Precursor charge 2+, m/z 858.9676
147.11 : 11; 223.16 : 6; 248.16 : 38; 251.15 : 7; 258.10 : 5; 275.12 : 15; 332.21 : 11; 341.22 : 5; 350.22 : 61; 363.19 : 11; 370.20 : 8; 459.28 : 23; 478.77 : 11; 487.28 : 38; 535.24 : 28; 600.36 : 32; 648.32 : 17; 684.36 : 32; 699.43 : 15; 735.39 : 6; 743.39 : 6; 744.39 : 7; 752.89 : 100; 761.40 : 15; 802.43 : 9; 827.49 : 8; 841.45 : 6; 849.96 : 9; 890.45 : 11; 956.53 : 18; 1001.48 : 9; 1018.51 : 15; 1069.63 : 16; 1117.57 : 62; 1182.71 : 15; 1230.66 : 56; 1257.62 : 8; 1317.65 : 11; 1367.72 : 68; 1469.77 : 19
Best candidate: IVHHIVQELLGDDTK (99%)
Modifications: none
Calculated monoisotopic mass: 1715.9206 Da
Precursor mass error: +0.0 ppm
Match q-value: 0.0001
Neutral mass: 1715.921 Da
Order not fixed by the main ion series: G11-D12
Labelled peaks:
y_1 147.11
HI-CO internal 223.16
y_2 248.16
HI internal 251.15
HH internal 275.12
b_3-H2O 332.21
IVQ internal 341.22
b_3 350.22
y_3 363.19
a_4 459.28
b_8^2+ 478.77
b_4 487.28
y_5 535.24
b_5 600.36
y_6 648.32
y_12^2+ 684.36
b_6 699.43
b_13^2+ 735.39
y_7-H2O 743.39
y_7-NH3 744.39
y_13^2+ 752.89
y_7 761.40
y_14^2+ 802.43
b_7 827.49
parent-H2O^2+ 849.96
y_8 890.45
b_8 956.53
y_9-NH3 1001.48
y_9 1018.51
b_9 1069.63
y_10 1117.57
b_10 1182.71
y_11 1230.66
y_12 1367.72
b_13 1469.77

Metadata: Sampled organism(s): Arabidopsis thaliana. Proteolytic enzyme: trypsin. Source instrument: Q Exactive.